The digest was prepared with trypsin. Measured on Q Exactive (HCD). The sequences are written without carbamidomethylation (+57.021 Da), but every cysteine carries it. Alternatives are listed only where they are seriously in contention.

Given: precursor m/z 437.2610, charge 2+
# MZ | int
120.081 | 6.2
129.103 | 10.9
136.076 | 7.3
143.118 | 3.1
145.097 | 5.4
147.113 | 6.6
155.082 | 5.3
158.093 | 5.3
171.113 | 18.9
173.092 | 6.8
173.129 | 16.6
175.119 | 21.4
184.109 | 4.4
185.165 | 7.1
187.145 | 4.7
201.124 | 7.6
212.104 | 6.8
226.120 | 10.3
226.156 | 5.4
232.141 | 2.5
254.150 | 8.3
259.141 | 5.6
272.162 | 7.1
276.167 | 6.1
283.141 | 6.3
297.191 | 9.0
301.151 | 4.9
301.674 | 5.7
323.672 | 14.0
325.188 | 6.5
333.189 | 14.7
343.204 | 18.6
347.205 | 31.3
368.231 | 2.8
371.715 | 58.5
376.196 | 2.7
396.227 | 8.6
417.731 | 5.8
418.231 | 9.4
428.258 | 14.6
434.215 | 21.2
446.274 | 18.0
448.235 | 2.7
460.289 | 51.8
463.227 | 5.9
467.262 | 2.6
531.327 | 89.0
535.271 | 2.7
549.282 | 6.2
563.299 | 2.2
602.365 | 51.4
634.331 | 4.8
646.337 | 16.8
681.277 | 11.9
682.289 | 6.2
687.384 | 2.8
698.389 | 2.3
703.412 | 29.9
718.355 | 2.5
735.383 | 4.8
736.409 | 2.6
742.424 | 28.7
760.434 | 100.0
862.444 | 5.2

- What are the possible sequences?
  IGTAALATR
Confidence: 99%
Competing matches: none in contention

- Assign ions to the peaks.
  175.119 is y1, 276.167 is y2, 347.205 is y3, 460.289 is y4, 531.327 is y5, 602.365 is y6, 703.412 is y7, 760.434 is y8, 171.113 is b2, 272.162 is b3, 158.093 is y1-NH3, 259.141 is y2-NH3, 742.424 is y8-H2O, 371.715 is y8-H2O 2+, 254.150 is b3-H2O, 325.188 is b4-H2O, 396.227 is b5-H2O, 143.118 is a2, 428.258 is p-H2O 2+, 145.097 is internal-TA-CO, 155.082 is internal-TA-H2O, 173.092 is internal-TA, 301.151 is internal-GTAA

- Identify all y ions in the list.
  y1, y2, y3, y4, y5, y6, y7 and y8.

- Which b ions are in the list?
  b2 and b3.

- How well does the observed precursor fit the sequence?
  The calculated m/z equals 437.2613; accordingly, the error equals -0.6 ppm.